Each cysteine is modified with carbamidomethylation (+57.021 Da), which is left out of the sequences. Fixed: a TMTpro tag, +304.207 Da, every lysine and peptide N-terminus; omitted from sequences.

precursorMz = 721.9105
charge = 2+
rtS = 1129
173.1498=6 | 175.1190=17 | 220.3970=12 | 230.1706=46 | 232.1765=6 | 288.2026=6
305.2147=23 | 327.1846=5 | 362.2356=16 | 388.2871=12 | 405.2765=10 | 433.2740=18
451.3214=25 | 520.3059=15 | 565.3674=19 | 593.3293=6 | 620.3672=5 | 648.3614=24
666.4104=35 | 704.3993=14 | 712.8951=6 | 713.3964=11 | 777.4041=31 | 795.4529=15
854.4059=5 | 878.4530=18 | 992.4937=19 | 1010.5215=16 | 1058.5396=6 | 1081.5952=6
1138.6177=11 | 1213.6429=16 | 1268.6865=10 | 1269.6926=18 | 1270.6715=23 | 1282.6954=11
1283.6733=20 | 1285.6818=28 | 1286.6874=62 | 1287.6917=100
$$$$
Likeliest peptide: GASQETNK
Assignment confidence: very high
Other contenders: nothing close
Chemical formula: C48[13C]14H105N13[15N]4O21 | Theoretical neutral mass: 1441.8022 Da | Error: +2.9 ppm | Backbone bonds with an ion: 7 of 7 | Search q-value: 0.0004
Labelled peaks: 451.3214: y1, 565.3674: y2, 666.4104: y3, 795.4529: y4, 1081.5952: y7, 362.2356: b1, 433.2740: b2, 520.3059: b3, 648.3614: b4, 777.4041: b5, 878.4530: b6, 992.4937: b7, 405.2765: a2, 620.3672: a4, 712.8951: precursor-H2O(2+), 713.3964: precursor-NH3(2+), 305.2147: tag ion

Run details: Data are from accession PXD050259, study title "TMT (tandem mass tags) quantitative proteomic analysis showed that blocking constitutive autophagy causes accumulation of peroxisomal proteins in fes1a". Taxon: Arabidopsis thaliana. The sample: material: seedlings; medium: MS solid medium. The sample was digested using trypsin. How were the spectra acquired? On Q Exactive HF, using HCD.